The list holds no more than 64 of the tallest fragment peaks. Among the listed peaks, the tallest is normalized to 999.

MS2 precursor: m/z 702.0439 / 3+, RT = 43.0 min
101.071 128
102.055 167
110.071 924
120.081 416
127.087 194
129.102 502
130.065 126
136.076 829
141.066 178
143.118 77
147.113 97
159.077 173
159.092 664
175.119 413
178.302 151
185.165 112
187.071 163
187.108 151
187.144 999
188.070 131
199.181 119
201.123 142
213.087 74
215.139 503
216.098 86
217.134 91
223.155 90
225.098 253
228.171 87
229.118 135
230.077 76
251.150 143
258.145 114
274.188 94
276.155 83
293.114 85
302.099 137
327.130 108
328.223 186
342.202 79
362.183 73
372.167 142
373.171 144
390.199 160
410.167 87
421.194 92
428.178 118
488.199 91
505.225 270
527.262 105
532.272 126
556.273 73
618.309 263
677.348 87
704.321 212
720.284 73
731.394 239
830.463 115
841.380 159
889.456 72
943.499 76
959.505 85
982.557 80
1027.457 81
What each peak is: 147.113 y1 +K, 276.155 y2 +E, 390.199 y3 +N, 505.225 y4 +D, 618.309 y5 +I, 731.394 y6 +L, 830.463 y7 +V, 959.505 y8 +E, 215.139 b2 +TL, 328.223 b3 +I, 982.557 b9, 129.102 y1-H2O, 258.145 y2-H2O, 373.171 y3-NH3, 488.199 y4-NH3, 187.144 a2, 327.130 internal PDN, 342.202 internal EVL, 428.178 internal PDNT, 720.284 internal PDNTYE, 102.055 imm(E), 136.076 imm(Y)
Peptide: TLIVKPDNTYEVLIDNEK
Confidence in the match: secure, 99%
Modified residues: none
Chemical formula: C94H154N22O32
Calculated mass: 2103.1100 Da
Precursor error: -0.0 ppm
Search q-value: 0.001
Specificity: one end was not made by the enzyme
Order not fixed by the main ion series: T1-L2, V4-T9

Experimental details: Species of origin: Scylla paramamosain. Digestion was done with trypsin. Spectra were recorded on Orbitrap Fusion Lumos using HCD fragmentation.